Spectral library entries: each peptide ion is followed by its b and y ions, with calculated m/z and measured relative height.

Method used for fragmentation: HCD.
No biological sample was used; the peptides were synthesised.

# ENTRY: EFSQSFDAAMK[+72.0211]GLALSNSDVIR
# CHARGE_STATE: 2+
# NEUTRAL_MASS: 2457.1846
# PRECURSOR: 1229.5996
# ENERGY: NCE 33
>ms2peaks
- mz=175.119 int=100 y_1
- mz=277.118 int=14 b_2
- mz=288.203 int=13 y_2
- mz=387.271 int=35 y_3
- mz=492.209 int=6 b_4
- mz=502.298 int=7 y_4
- mz=579.241 int=5 b_5
- mz=589.330 int=6 y_5
- mz=703.373 int=14 y_6
- mz=790.405 int=50 y_7
- mz=841.336 int=3 b_7
- mz=878.417 int=6 b_16++
- mz=903.489 int=27 y_8
- mz=912.373 int=4 b_8
- mz=974.527 int=54 y_9
- mz=1087.611 int=15 y_10
- mz=1144.632 int=85 y_11
- mz=1344.748 int=43 y_12
- mz=1475.789 int=29 y_13
- mz=1546.826 int=18 y_14
- mz=1617.863 int=13 y_15
- mz=1732.890 int=10 y_16
- mz=1755.826 int=3 b_16
- mz=1879.958 int=4 y_17
END

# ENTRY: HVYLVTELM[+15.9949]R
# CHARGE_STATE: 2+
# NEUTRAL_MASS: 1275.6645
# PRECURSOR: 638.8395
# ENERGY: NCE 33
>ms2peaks
- mz=175.119 int=26 y_1
- mz=237.135 int=100 b_2
- mz=400.198 int=13 b_3
- mz=513.282 int=6 b_4
- mz=564.281 int=3 y_4
- mz=665.329 int=8 y_5
- mz=764.397 int=4 y_6
- mz=877.481 int=9 y_7
- mz=1040.544 int=18 y_8
END

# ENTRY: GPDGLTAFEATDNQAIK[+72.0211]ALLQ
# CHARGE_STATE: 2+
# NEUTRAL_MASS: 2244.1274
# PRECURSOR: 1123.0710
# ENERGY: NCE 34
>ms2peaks
- mz=147.076 int=100 y_1
- mz=155.081 int=4 b_2
- mz=260.160 int=79 y_2
- mz=270.108 int=23 b_3
- mz=327.130 int=10 b_4
- mz=373.245 int=8 y_3
- mz=440.214 int=26 b_5
- mz=444.282 int=6 y_4
- mz=541.262 int=18 b_6
- mz=612.299 int=25 b_7
- mz=644.398 int=4 y_5
- mz=759.367 int=20 b_8
- mz=888.410 int=25 b_9
- mz=959.447 int=18 b_10
- mz=1060.495 int=12 b_11
- mz=1175.521 int=17 b_12
- mz=1289.564 int=9 b_13
- mz=1417.623 int=11 b_14
- mz=1488.660 int=19 b_15
- mz=1601.744 int=23 b_16
END

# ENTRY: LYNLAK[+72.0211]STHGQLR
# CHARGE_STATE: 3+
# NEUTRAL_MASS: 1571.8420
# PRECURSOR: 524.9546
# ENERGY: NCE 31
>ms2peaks
- mz=175.119 int=100 y_1
- mz=277.155 int=14 b_2
- mz=288.203 int=4 y_2
- mz=391.198 int=10 b_3
- mz=399.714 int=7 y_7++
- mz=416.262 int=1 y_3
- mz=473.283 int=16 y_4
- mz=482.261 int=1 b_8++
- mz=499.773 int=16 y_8++
- mz=535.291 int=19 y_9++
- mz=550.790 int=2 b_9++
- mz=591.833 int=14 y_10++
- mz=610.342 int=10 y_5
- mz=648.855 int=20 y_11++
- mz=711.390 int=8 y_6
- mz=730.386 int=9 y_12++
- mz=798.422 int=23 y_7
- mz=963.515 int=1 b_8
- mz=998.538 int=15 y_8
- mz=1069.575 int=8 y_9
END